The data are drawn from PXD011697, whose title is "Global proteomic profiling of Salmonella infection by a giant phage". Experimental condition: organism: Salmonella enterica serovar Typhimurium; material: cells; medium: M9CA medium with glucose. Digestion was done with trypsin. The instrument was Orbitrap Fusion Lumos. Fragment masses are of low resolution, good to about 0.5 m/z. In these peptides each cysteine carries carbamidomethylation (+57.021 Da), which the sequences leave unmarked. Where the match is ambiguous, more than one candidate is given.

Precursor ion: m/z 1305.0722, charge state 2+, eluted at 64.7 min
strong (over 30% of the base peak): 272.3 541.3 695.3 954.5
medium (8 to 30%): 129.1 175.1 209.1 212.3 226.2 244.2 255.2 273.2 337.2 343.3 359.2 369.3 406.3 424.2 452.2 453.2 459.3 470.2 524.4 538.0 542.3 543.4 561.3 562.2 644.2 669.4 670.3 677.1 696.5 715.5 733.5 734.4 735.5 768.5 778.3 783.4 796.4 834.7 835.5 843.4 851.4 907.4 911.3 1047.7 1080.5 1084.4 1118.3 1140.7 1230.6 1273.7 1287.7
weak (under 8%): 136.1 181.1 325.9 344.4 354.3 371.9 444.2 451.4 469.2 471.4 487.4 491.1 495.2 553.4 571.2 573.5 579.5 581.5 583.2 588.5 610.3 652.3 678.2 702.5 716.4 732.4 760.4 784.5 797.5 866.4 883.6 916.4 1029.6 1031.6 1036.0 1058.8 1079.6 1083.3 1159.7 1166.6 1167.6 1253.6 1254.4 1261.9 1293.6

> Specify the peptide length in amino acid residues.
Length: 23 residues.

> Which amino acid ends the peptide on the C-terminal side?
Arginine, i.e. R.

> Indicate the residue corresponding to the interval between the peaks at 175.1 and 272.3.
Delta = 97.2; match: proline (P) (residue mass 97.1).

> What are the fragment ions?
y1 +R at 175.1 | y2 +P at 272.3 | y3 +A at 343.3 | y4 +T at 444.2 | y5 +P at 541.3 | y6 +Q at 669.4 | y7 +N at 783.4 | y9 +GN at 954.5 | y11 +M(+15.99)E at 1230.6 | y16++ at 907.4 | y19++ +KDT at 1079.6 | b2 +(-17.03)-QP at 209.1 | b3 +Q at 337.2 | b4 +D at 452.2 | b6 +KD at 695.3 | b7 +T at 796.4 | y2-NH3 at 255.2 | y6-NH3 at 652.3 | b5-H2O at 562.2 | a2 at 181.1 | a4 at 424.2 | y14++ or a7 at 768.5 | y5 isotope at 542.3 | b6 isotope at 696.5 | y7 isotope at 784.5 | b7 isotope at 797.5

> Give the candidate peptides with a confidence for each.
(-17.03)-QPQDKDTMFAFSM(+15.99)EGNNQPTAPR (90%); else (-17.03)-QPQDKDTM(+15.99)FAFSMEGNNQPTAPR (5%)
Positional isomers that this scan does not fully resolve.

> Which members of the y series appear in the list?
y1, y2, y3, y4, y5, y6, y7, y9, y11, y16 and y19.

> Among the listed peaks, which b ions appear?
b2, b3, b4, b6 and b7.

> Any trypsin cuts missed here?
missed=1; after K5.